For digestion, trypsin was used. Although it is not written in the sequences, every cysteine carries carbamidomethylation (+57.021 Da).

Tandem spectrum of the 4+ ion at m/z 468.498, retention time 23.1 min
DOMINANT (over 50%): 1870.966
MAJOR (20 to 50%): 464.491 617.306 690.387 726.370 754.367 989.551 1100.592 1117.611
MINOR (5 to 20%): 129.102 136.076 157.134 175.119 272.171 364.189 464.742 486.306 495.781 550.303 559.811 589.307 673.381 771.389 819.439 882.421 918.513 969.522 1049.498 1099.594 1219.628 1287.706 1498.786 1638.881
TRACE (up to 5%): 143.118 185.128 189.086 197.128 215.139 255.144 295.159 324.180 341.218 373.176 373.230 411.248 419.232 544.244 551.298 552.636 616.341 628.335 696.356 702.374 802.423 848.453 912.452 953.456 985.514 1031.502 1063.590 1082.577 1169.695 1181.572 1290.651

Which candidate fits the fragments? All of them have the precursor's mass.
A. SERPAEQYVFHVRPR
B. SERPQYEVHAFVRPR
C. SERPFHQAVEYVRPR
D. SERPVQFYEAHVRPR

(C)

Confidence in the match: high
Assigned peaks: y1 +R = 175.12, y2 +P = 272.17, y6 = 819.44, y7 +V = 918.51, y8 +A = 989.55, y9 +Q = 1117.61, y12 +PFH = 1498.79, b5 = 617.31, b6 +H = 754.37, b7 +Q = 882.42, b8 +A = 953.46, b10 +VE = 1181.57, y2-NH3 = 255.14, y3-NH3 = 411.25, y5-NH3 = 673.38, y6-NH3 = 802.42, y9-H2O = 1099.59, y9-NH3 = 1100.59, y9-H2O++ = 550.30, a2 = 189.09, a5 = 589.31, a6 = 726.37, precursor = 1870.97, Y immonium = 136.08